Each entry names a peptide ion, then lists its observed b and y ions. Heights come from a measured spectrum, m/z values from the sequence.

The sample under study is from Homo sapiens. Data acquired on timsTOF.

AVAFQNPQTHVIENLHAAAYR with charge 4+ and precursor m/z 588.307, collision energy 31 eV
242.150	274	b3
338.182	349	y2
344.680	335	y6 2+
409.219	650	y3
458.243	766	y8 2+
480.257	759	y4
551.294	999	y5
579.307	664	y10 2+
628.841	835	y11 2+
688.353	410	y6
697.370	698	y12 2+
728.373	773	b7
747.894	794	y13 2+
811.924	486	y14 2+
856.431	506	b8
860.450	513	y15 2+
915.480	910	y8
917.471	274	y16 2+
981.501	575	y17 2+
1044.522	274	y9
1055.035	274	y18 2+
1157.606	301	y10
1256.675	308	y11

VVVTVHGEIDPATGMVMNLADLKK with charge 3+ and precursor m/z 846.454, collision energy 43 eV
388.292	462	y3
498.329	603	b5
503.319	773	y4
574.356	452	y5
635.388	565	b6
660.854	999	y12 2+
687.440	481	y6
688.364	773	b14 2+
801.483	556	y7
925.961	434	b18 2+
934.536	537	b9
1031.592	254	y9
1049.563	254	b10
1120.574	519	y21 2+
1162.632	207	y10
1320.701	886	y12

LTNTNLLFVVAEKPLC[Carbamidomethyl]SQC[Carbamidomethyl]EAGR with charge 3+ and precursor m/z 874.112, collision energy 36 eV
329.182	599	b3
430.230	739	b4
544.273	749	b5
653.306	999	y11 2+
657.357	599	b6
753.345	839	y13 2+
802.880	739	y14 2+
852.414	709	y15 2+
917.509	709	b8
925.948	769	y16 2+
982.490	699	y17 2+
1039.032	759	y18 2+
1096.054	659	y19 2+
1146.577	470	y20 2+
1177.509	380	y10
1203.599	90	y21 2+

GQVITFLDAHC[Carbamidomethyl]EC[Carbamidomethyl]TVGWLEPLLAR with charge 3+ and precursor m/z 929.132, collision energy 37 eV
398.240	533	b4
499.287	550	b5
569.377	999	y5
646.356	339	b6
698.420	119	y6
811.504	169	y7
816.861	500	b14 2+
987.945	660	b17 2+
997.583	195	y8
1054.604	423	y9
1144.054	356	y19 2+
1157.535	245	b20 2+
1214.077	618	b21 2+

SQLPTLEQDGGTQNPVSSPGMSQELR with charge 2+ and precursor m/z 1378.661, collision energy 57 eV
545.304	634	y4
640.366	548	b6
897.468	743	b8
917.451	597	y8
1004.483	585	y9
1012.495	378	b9
1091.515	719	y10
1227.585	366	b12
1287.636	646	y12
1469.687	999	b14

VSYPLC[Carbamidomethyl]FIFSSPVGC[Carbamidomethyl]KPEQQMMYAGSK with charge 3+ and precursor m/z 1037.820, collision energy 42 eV
291.166	254	y3
350.171	441	b3
362.203	508	y4
447.224	337	b4
560.308	248	b5
635.284	558	y11 2+
656.307	298	y6
699.331	270	y12 2+
720.339	237	b6
787.348	315	y7
867.407	287	b7
905.918	337	y16 2+
915.406	326	y8
949.434	856	y17 2+
980.491	392	b8
992.950	331	y18 2+
1043.465	386	y9
1066.484	999	y19 2+
1123.026	756	y20 2+
1127.559	397	b9
1196.560	508	y21 2+
1214.591	50	b10
1269.560	375	y11
1276.576	243	y22 2+
1333.118	309	y23 2+
1381.644	585	y24 2+
1506.692	182	y26 2+